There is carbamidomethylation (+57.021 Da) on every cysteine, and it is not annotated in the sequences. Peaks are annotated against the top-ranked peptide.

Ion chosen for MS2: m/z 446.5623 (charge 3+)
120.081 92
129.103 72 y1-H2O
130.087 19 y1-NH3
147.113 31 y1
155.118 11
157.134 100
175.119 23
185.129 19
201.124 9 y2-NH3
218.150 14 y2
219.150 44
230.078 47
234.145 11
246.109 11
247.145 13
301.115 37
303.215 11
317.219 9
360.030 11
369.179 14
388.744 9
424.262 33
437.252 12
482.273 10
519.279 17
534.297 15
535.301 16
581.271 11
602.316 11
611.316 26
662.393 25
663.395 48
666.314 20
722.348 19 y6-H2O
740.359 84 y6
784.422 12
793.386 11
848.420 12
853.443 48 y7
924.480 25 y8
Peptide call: [Acetyl]-EKNALKS[Phospho]NLAK
Match probability: 0.85
Competing matches: EK[Acetyl]NALKS[Phospho]NLAK, probability 0.05
These differ only in where the modification sits.
Mods: acetylation on the N-terminus and phosphorylation on S7 | Elemental formula: C54H97N16O21P | Calculated mass: 1336.6752 Da | Cleavages seen: 5 of 10

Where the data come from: Source species: Borreliella burgdorferi. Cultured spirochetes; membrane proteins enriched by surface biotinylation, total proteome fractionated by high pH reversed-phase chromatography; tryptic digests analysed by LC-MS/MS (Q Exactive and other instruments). Sample details: run type: fraction series; strain: B31-5A4; extract: total proteome, high pH reversed-phase fractionation; fraction: fraction 10.